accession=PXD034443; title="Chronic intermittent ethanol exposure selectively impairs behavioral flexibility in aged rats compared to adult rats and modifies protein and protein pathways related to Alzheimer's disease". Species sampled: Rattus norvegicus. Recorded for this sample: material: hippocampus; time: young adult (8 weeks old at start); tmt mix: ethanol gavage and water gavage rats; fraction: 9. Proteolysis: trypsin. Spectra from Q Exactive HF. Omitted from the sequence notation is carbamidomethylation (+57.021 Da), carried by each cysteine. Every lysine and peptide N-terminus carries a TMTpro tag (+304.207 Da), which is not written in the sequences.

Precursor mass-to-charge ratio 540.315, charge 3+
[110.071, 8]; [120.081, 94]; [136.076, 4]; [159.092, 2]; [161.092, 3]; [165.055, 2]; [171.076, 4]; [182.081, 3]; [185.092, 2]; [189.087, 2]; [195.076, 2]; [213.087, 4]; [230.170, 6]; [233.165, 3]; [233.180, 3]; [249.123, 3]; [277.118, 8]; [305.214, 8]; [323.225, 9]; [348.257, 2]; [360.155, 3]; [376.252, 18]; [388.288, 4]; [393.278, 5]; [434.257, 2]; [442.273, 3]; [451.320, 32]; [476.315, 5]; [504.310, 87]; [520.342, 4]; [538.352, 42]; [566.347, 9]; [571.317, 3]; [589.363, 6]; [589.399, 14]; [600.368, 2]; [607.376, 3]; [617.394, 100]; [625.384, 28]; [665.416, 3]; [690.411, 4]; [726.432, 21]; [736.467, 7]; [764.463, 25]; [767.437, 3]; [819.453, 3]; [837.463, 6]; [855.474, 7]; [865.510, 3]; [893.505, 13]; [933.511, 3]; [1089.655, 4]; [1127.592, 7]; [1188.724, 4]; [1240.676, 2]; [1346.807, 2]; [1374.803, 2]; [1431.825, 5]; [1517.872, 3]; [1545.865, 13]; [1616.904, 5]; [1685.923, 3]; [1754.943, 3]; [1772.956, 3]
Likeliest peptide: AQLFETSSK
How sure: 0.99
Other contenders: nothing close
Modified residues: only the fixed ones
Source protein: RAB24, member RAS oncogene family (Rab24, A0A096MKB0)
Residues: 148-156
Species: Rattus norvegicus
Stretches of unproven order: none
Explained peaks:
y1 +K: 451.320
y2 +S: 538.352
y3 +S: 625.384
y4 +T: 726.432
y5 +E: 855.474
b1 +A: 376.252
b2 +Q: 504.310
b3 +L: 617.394
b4 +F: 764.463
b5 +E: 893.505
y2-H2O: 520.342
y3-H2O: 607.376
y5-H2O: 837.463
b3-NH3: 600.368
a1: 348.257
a2: 476.315
a3: 589.399
a4: 736.467
a5: 865.510
internal TS-CO: 161.092
internal TS-H2O: 171.076
internal TS: 189.087
internal FE-CO: 249.123
internal FE: 277.118
imm(F): 120.081
whole tag: 305.214